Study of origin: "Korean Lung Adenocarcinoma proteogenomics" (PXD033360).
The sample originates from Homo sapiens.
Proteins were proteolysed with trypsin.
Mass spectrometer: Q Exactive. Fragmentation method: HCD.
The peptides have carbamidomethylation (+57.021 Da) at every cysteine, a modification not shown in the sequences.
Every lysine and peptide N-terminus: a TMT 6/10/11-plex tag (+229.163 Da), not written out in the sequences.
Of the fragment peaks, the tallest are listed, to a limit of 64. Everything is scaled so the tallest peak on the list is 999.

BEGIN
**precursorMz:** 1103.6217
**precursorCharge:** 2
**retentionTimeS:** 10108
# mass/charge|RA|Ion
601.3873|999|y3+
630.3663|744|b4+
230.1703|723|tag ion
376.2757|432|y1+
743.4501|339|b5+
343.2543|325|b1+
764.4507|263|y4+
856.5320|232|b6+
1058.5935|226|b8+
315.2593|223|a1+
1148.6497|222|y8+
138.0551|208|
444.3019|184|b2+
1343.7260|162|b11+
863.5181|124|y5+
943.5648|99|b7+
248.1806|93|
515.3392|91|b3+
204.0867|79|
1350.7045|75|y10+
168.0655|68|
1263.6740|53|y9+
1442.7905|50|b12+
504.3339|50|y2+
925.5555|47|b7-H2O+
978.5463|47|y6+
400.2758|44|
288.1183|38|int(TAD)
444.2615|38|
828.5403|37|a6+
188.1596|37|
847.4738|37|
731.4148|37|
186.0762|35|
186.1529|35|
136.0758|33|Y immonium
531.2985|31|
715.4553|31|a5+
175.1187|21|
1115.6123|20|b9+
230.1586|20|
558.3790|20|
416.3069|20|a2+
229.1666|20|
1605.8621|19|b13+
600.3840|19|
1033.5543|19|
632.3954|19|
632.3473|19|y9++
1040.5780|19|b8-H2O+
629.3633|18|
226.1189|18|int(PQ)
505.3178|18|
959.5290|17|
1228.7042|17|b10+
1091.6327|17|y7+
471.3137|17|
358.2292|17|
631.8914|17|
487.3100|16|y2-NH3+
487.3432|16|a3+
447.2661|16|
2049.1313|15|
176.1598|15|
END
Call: ITADLLSN[Deamidated]GIDVYPQK (confidence 99%)
Theoretical neutral mass: 2205.2298 Da | Intensity explained: 85% | Protein: Septin-9 (SEPTIN9, Q9UHD8) | Residues: 461-476 | Taxon: Homo sapiens | Measured neutral mass: 2205.229 Da | Stretches of unproven order: none